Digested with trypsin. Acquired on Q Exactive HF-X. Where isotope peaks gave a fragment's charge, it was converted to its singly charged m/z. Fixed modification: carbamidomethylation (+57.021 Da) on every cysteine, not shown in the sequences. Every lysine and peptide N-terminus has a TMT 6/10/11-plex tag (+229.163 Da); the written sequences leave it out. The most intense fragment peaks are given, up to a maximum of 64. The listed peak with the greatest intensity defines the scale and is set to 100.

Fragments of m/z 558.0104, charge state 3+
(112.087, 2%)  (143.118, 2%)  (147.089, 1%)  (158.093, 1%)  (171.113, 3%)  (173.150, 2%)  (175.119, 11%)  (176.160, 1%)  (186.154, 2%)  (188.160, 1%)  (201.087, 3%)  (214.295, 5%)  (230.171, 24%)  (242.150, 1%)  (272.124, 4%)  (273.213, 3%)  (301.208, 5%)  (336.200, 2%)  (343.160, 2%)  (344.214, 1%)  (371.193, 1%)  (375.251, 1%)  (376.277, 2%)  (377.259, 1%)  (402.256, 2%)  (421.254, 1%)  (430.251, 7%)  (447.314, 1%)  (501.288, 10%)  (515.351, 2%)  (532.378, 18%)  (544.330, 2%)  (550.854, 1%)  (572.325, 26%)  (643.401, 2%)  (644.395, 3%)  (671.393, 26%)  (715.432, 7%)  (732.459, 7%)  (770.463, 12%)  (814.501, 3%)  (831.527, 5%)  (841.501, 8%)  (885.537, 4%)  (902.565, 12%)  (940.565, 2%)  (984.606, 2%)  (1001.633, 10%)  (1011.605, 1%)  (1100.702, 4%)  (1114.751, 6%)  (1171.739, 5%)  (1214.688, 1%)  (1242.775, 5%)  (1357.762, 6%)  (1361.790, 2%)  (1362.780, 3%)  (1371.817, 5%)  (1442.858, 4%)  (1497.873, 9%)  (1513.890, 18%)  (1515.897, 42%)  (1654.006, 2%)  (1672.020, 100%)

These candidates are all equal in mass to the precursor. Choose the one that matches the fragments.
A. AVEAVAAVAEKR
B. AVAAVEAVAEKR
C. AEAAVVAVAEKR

AEAAVVAVAEKR, choice C. b and y ions matched to peaks: 11 for A, 11 for B and 20 for C.

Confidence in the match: 99%
Peaks accounted for: 175.12 is y1, 532.38 is y2, 732.46 is y4, 831.53 is y5, 902.57 is y6, 1001.63 is y7, 1100.70 is y8, 550.85 is y8^2+, 1171.74 is y9, 1242.78 is y10, 1371.82 is y11, 301.21 is b1, 430.25 is b2, 501.29 is b3, 572.33 is b4, 671.39 is b5, 770.46 is b6, 841.50 is b7, 940.57 is b8, 1011.61 is b9, 158.09 is y1-NH3, 515.35 is y2-NH3, 644.40 is y3-NH3, 715.43 is y4-NH3, 814.50 is y5-NH3, 885.54 is y6-NH3, 984.61 is y7-NH3, 273.21 is a1, 402.26 is a2, 544.33 is a4, 643.40 is a5, 1672.02 is precursor, 143.12 is int. AV-CO, 171.11 is int. AV, 201.09 is int. EA, 242.15 is int. AAV, 272.12 is int. EAA, 371.19 is int. EAAV, 112.09 is immonium R-NH3, 230.17 is tag ion